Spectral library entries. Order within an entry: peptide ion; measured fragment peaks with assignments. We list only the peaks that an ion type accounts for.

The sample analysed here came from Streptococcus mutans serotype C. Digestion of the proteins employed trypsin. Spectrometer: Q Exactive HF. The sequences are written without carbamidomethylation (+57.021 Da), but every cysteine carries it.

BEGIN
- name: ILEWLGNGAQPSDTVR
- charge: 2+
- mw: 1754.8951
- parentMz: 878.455
|Product m/z|intensity|annotation|
|---:|---:|---:|
|1101.524|100|y11|
|674.349|62|y6|
|1214.610|36|y12|
|930.458|30|y9|
|227.175|27|b2|
|199.180|25|a2|
|356.217|24|b3|
|175.118|21|y1|
|1044.505|19|y10|
|159.092|18|immonium W|
|375.235|16|y3|
|429.212|16|LEW internal|
|1400.678|16|y13|
|542.299|15|b4|
|802.399|8|y7|
|316.128|7|EW internal|
|1529.717|6|y14|
|873.439|6|y8|
|785.372|5|y7-NH3|
|1197.575|5|y12-NH3|
|288.135|5|EW-CO internal|
|243.133|4|LE internal|
|298.118|4|EW-H2O internal|
END
P(correct): 0.99

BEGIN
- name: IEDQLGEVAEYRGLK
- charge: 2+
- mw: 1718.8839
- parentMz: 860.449
|Product m/z|intensity|annotation|
|---:|---:|---:|
|1121.593|100|y10|
|836.460|43|y7|
|1234.679|38|y11|
|243.133|37|b2|
|935.529|31|y8|
|244.092|30|DQ internal|
|486.217|24|b4|
|215.138|22|a2|
|636.381|22|y5|
|1064.568|19|y9|
|358.159|16|b3|
|373.136|14|EDQ internal|
|1477.755|7|y13|
|355.123|7|EDQ-H2O internal|
|1104.567|7|y10-NH3|
|765.419|6|y6|
|147.113|6|y1|
|357.173|6|DQL internal|
|468.207|5|b4-H2O|
|739.381|5|y13^2+|
|458.227|4|a4|
|656.330|4|b6|
|216.099|4|DQ-CO internal|
END
P(correct): 0.99

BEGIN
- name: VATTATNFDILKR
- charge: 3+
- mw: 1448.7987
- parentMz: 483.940
|Product m/z|intensity|annotation|
|---:|---:|---:|
|143.118|100|a2|
|1006.569|73|y8|
|644.410|72|y5|
|905.522|63|y7|
|171.113|63|b2|
|529.382|62|y4|
|791.478|62|y6|
|1077.602|51|y9|
|120.081|49|immonium F|
|175.121|48|y1|
|256.128|42|ATT-H2O internal|
|185.092|40|TT-H2O internal|
|416.298|37|y3|
|145.097|36|AT-CO internal|
|173.092|30|AT internal|
|303.214|26|y2|
|203.103|25|TT internal|
|503.785|25|y8^2+|
|539.304|22|y9^2+|
|888.490|19|y7-NH3|
|216.098|19|TN internal|
|989.533|17|y8-NH3|
|453.266|8|y7^2+|
|1178.658|7|y10|
|286.186|7|y2-NH3|
|478.266|7|parent-NH3^3+|
|530.302|6|y9-H2O^2+|
|274.140|6|ATT internal|
|265.195|6|y4^2+|
|581.317|6|y10-NH3^2+|
|155.082|6|AT-H2O internal|
|626.393|5|y5-H2O|
|640.354|5|y11^2+|
END
P(correct): 0.99